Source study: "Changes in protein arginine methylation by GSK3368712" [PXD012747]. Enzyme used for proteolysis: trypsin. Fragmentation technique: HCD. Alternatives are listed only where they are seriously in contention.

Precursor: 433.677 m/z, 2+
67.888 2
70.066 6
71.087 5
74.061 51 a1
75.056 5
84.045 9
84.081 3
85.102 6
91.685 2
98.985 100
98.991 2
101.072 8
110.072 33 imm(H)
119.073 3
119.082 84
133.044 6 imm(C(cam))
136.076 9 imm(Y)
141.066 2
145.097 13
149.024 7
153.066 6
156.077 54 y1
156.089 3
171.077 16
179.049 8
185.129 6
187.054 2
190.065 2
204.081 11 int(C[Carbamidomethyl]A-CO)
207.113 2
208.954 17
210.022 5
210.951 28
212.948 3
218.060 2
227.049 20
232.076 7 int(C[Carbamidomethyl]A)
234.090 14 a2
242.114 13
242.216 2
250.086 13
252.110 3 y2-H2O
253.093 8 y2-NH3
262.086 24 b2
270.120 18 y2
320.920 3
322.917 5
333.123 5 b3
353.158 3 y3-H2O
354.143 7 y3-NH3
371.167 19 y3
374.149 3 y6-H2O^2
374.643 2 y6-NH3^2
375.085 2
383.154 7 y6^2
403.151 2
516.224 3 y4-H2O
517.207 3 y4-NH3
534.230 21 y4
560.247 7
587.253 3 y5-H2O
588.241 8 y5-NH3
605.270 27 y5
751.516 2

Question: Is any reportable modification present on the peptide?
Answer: Yes. On the peptide: carbamidomethylation on C2.

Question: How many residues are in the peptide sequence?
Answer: Its length is 7 residues.

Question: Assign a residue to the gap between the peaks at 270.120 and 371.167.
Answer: The gap is 101.047, which matches threonine (T), residue mass 101.048.

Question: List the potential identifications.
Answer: {"TC[Carbamidomethyl]AYTNH": "99%"}

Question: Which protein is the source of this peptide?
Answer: Glycogen phosphorylase, brain form (PYGB, P11216), residues 372 to 378; it is shared, with other genes numbering 2.

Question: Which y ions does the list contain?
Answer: y1, y2, y3, y4, y5 and y6.

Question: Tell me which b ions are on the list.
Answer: b2 and b3.